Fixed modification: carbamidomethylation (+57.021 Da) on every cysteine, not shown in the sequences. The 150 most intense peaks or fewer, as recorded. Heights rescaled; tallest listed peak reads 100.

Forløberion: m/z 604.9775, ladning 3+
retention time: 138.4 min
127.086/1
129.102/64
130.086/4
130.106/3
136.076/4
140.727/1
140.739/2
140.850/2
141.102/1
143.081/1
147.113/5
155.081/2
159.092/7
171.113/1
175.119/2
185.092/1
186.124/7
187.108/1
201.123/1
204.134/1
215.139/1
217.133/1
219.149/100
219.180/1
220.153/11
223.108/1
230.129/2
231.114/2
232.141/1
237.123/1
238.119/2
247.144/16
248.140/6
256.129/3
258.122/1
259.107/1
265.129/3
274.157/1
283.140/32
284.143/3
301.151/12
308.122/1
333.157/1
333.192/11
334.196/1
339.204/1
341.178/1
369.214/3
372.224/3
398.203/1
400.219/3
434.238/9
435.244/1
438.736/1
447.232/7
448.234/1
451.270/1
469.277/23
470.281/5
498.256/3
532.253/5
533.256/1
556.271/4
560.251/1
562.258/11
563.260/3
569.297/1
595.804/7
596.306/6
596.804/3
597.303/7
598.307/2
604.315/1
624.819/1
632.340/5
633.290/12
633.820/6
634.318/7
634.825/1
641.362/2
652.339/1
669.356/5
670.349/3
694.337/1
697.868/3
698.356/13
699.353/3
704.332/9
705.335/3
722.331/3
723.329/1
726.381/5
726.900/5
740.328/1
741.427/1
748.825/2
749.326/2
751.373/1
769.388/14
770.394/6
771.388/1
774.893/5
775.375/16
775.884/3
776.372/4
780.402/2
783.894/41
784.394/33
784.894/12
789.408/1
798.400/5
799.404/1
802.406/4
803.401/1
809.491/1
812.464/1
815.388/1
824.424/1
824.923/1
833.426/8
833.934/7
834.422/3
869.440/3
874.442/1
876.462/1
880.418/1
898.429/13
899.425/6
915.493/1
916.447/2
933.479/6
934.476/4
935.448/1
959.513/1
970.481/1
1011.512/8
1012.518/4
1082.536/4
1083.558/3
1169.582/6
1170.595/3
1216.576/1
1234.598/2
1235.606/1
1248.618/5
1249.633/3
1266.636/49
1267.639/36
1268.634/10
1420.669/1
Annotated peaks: 147.11 y1 +K, 333.19 y2 +W, 434.24 y3 +T, 597.30 y4 +Y, 698.36 y5 +T, 769.39 y6 +A, 898.43 y7 +E, 1011.51 y8 +L, 1169.58 y10 +SA, 1266.64 y11 +P, 633.82 y11^2, 697.87 y12^2 +K, 726.38 y13^2 +G, 783.89 y14^2 +N[Deamidated], 833.43 y15^2 +V, 247.14 b2 +FV, 802.41 b8, 915.49 b9 +L, 129.10 y1-H2O, 130.09 y1-NH3, 751.37 y6-H2O, 880.42 y7-H2O, 1248.62 y11-H2O, 624.82 y11-H2O^2, 774.89 y14-H2O^2, 775.38 y14-NH3^2, 824.42 y15-H2O^2, 219.15 a2, 185.09 int PS, 186.12 int GK, 238.12 int PSA-H2O, 256.13 int PSA, 301.15 int N[Deamidated]GK, 369.21 int PSAL, 398.20 int N[Deamidated]GKP, 400.22 int VN[Deamidated]GK, 498.26 int PSALE, 136.08 imm Y, 159.09 imm W, 130.11 y1-H2O+i, 220.15 a2+i, 334.20 y2+i, 435.24 y3+i, 598.31 y4+i, 634.32 y11^2+i, 634.83 y11^2+2i, 699.35 y5+i, 770.39 y6+i, 775.88 y14-NH3^2+i, 784.39 y14^2+i, 784.89 y14^2+2i, 824.92 y15-H2O^2+i, 833.93 y15^2+i, 899.43 y7+i, 1012.52 y8+i, 1170.60 y10+i, 1267.64 y11+i, 1268.63 y11+2i
Proposed peptide: FVN[Deamidated]GKPSALEATYTWK
Posterior probability: 99%
PTMs: deamidation on N3
Formula: C85H125N19O25
Calculated mass: 1811.9094 Da
Precursor error: +0.7 ppm
Intensity explained: 69%
Bond coverage: 14 of 15

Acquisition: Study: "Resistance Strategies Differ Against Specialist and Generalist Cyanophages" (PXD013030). Conditions of this sample: organism: Synechococcus; treatment: cyanophage infection. Protease for the digest: trypsin. Mass spectrometer: Q Exactive. Fragmentation method: HCD.